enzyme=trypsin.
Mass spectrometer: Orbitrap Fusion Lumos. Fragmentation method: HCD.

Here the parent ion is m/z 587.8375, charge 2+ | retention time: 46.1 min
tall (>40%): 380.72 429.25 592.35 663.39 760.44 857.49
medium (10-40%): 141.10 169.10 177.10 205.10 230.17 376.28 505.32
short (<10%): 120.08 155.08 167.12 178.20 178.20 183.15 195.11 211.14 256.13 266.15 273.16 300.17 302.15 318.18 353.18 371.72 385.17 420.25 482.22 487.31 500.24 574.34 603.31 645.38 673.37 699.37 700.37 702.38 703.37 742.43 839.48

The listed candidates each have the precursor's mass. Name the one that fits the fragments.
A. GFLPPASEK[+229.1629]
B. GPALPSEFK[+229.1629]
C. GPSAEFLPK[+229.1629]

A fits best.

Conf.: confident, 99%
Peaks accounted for:
  760.44 y5
  429.25 y6++
  592.35 y3
  663.39 y4
  380.72 y5++
  857.49 y6
  177.10 a2
  376.28 y1
  505.32 y2
  169.10 internal PA
  205.10 b2
  141.10 internal PA-CO
  230.17 tag ion
  371.72 y5-H2O++
  195.11 internal PP
  266.15 internal PPA
  742.43 y5-H2O
  574.34 y3-H2O
  120.08 F immonium
  645.38 y4-H2O
  256.13 internal PAS
  300.17 b3-H2O
  420.25 y6-H2O++
  839.48 y6-H2O
  318.18 b3
  183.15 internal LP-CO
  167.12 internal PP-CO
  482.22 internal PPASE
  487.31 y2-H2O
  353.18 internal PPAS
  385.17 internal PASE
  211.14 internal LP